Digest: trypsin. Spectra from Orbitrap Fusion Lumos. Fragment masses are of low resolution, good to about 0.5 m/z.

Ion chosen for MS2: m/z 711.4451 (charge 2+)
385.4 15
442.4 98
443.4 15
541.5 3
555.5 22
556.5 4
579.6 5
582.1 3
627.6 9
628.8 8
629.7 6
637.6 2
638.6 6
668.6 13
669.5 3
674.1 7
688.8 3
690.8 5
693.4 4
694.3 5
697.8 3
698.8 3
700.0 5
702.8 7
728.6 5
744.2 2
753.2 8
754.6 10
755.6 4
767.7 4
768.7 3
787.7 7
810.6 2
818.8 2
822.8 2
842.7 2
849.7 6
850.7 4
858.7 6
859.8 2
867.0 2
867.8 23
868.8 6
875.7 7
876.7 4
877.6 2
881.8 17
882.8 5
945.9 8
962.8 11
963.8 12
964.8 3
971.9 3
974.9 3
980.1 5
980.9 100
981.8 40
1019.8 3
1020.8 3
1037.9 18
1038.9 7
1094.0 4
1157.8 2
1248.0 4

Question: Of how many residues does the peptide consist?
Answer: The peptide is 14 residues long.

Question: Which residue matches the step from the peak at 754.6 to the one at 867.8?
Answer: The residue mass of leucine or isoleucine (L/I) is 113.1, which matches the gap of 113.2.

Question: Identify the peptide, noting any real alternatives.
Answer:
- AVSAIVNVLLGPLR, probability 99%

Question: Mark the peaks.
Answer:
y3	385.4
y4 or b5	442.4
b6	541.5
y5	555.5
y5 M+1	556.5
a7	627.6
b7-H2O	637.6
b7-NH3	638.6
y6	668.6
y6 M+1	669.5
b8	754.6
b8 M+1	755.6
y7	767.7
b9-H2O	849.7
b9	867.8
b9 M+1	868.8
y8	881.8
y8 M+1	882.8
b10-H2O	962.8
b10-NH3 or y9-NH3	963.8
y9	980.9
y9 M+1	981.8
b11-H2O	1019.8
b11-NH3	1020.8
b11	1037.9
b11 M+1	1038.9
y10	1094.0
b13	1248.0

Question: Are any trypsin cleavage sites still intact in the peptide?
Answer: Zero missed sites.

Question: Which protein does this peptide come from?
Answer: Uncharacterized protein (SELMODRAFT_437487, D8QMI5), residues 177 to 190; it is shared, with other genes numbering 1.

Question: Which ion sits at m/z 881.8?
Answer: m/z 881.8: y8, the last 8 residues (NVLLGPLR), charge 1+.